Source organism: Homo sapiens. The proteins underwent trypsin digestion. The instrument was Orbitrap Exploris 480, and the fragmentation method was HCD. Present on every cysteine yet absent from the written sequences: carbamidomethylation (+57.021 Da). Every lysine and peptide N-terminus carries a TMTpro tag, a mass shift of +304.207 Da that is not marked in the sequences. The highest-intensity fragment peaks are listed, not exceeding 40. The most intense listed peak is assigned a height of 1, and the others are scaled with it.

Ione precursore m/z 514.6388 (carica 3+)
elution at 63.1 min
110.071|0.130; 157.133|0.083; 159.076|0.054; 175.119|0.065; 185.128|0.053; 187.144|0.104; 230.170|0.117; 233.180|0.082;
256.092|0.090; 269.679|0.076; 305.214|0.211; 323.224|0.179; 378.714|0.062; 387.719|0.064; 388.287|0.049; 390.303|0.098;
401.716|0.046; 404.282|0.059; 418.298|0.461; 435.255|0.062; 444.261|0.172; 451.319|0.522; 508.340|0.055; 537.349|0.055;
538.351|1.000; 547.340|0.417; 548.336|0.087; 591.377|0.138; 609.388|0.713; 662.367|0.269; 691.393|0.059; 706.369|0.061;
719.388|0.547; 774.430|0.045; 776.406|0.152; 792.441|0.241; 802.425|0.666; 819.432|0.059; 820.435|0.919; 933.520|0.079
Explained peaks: y1 +K at 451.319, y2 +S at 538.351, y2(2+) at 269.679, y3 +A at 609.388, b1 +I at 418.298, b2 +E at 547.340, b3 +D at 662.367, b4 +G at 719.388, b5 +T at 820.435, b6 +L at 933.520, y3-H2O at 591.377, b5-H2O at 802.425, a1 at 390.303, a4 at 691.393, a5 at 792.441, internal LA-CO at 157.133, internal GT at 159.076, internal LA at 185.128, whole tag at 305.214
Possible sequences:
  IEDGTLASK | firm
Chemical formula: C55[13C]14H118N12[15N]4O22 | Calculated mass: 1540.8958 Da | Precursor mass error: -0.8 ppm | From protein: Apolipoprotein B-100 (APOB, P04114) | Position in protein: 3936-3944 | Taxon: Homo sapiens | Order taken from the database: none